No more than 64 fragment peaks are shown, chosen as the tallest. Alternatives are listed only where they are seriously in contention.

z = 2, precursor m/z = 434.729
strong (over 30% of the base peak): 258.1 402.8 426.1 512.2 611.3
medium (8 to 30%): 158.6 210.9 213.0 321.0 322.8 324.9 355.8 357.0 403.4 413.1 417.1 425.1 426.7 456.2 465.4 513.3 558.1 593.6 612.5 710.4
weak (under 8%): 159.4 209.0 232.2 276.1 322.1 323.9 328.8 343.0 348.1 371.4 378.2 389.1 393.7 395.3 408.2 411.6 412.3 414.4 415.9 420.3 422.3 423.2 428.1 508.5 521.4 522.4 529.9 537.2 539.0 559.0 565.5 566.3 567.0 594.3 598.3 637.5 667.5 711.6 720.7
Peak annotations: b3 at 258.1 | y2 at 276.1 | y6++ at 355.8 | y3 at 413.1 | parent-H2O++ at 426.1 | b5 at 456.2 | y4 at 512.2 | y4 13C at 513.3 | y5-NH3 at 594.3 | y5 at 611.3 | y6 at 710.4
Proposed sequence: TGVVVHQE
ID confidence: high
Modified residues: none | Molecular formula: C37H61N11O13 | Theoretical neutral mass: 867.4450 Da | Intensity explained: 42% | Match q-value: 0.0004 | Protein's organism: Eubacterium maltosivorans | Residues whose order the peaks leave open: T1-G2, Q7-E8

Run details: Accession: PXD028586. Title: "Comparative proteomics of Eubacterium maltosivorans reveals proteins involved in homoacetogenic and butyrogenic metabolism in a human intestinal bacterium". Species of origin: Eubacterium maltosivorans. The sample: material: cells; time: late exponential phase. The protein sample was treated with trypsin for digestion. Fragment spectra were generated by CID and measured on LTQ Orbitrap. Fragment m/z values are accurate only to about 0.5.